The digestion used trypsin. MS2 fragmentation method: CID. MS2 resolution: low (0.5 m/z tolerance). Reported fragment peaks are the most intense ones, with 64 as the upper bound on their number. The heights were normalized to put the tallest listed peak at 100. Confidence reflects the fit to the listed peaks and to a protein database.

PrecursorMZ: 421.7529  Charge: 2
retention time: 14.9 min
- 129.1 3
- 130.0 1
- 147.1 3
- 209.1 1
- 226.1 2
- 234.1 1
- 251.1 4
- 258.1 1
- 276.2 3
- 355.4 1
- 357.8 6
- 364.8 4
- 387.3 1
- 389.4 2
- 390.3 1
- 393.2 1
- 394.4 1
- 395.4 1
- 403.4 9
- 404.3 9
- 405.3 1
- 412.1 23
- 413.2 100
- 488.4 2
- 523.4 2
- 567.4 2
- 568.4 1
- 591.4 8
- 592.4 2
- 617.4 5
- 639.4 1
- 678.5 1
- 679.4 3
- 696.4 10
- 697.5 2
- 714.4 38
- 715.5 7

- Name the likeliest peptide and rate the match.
  KPEVLEK (prob. 99%)

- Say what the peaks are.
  {"413.2": "prec-H2O^2", "714.4": "y6", "696.4": "b6", "715.5": "y6 13C", "357.8": "y6^2", "617.4": "y5", "147.1": "y1", "679.4": "b6-NH3", "129.1": "y1-H2O", "276.2": "y2", "567.4": "b5", "226.1": "b2"}

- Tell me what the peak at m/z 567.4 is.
  The m/z 567.4 peak is b5, meaning the first 5 residues (KPEVL), charge 1+.